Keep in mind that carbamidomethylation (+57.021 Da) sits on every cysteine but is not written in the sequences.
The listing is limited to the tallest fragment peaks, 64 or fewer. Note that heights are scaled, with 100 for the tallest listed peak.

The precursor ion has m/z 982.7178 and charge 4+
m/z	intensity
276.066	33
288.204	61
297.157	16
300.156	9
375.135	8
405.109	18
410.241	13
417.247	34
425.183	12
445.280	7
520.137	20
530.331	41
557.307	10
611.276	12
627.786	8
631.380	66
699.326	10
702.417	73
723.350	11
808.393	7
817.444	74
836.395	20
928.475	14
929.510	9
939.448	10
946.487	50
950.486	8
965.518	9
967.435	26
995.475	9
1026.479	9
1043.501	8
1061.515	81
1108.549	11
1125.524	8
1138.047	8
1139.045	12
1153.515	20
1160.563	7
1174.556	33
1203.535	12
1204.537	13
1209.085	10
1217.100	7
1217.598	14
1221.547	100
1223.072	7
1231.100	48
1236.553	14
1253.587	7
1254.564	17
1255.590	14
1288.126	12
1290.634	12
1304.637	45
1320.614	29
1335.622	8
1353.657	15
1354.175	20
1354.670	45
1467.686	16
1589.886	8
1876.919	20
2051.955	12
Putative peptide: AVEEGVNHMWTVSAFQQHPQALFVCDEDATLELR
Confidence: 99%
Monoisotopic mass: 3926.8356 Da
Error: +1.7 ppm
Bond coverage: 20 of 33
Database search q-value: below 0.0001
Peak annotations: 276.066 is int. CD, 288.204 is y2, 297.157 is int. PQA, 300.156 is b3, 375.135 is int. VCD, 405.109 is int. CDE, 410.241 is int. PQAL, 417.247 is y3, 520.137 is int. CDED, 530.331 is y4, 557.307 is int. PQALF, 611.276 is y10^2, 627.786 is b11^2, 631.380 is y5, 702.417 is y6, 808.393 is a8, 817.444 is y7, 836.395 is b8, 928.475 is y8-18, 946.487 is y8, 967.435 is b9, 1026.479 is b18^2, 1043.501 is y9-18, 1061.515 is y9, 1125.524 is a10, 1153.515 is b10, 1174.556 is b21^2, 1203.535 is y10-18, 1204.537 is y10-18 isotope, 1209.085 is y20^2, 1221.547 is y10, 1231.100 is b22^2, 1236.553 is b11-18, 1254.564 is b11, 1288.126 is y22^2, 1304.637 is b23^2, 1320.614 is y11, 1335.622 is b12-18, 1354.175 is b24^2, 1354.670 is b24^2 isotope, 1467.686 is y12, 1876.919 is y16, 2051.955 is b18

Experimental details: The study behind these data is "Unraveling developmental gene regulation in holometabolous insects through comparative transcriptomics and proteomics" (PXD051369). Derived from Bombyx mori. Conditions of this sample: material: whole animal; time: pupa, day 3 post-pupation; stage: pupa. Protease for the digest: trypsin. Note that the data were acquired on Orbitrap Exploris 480 with HCD fragmentation.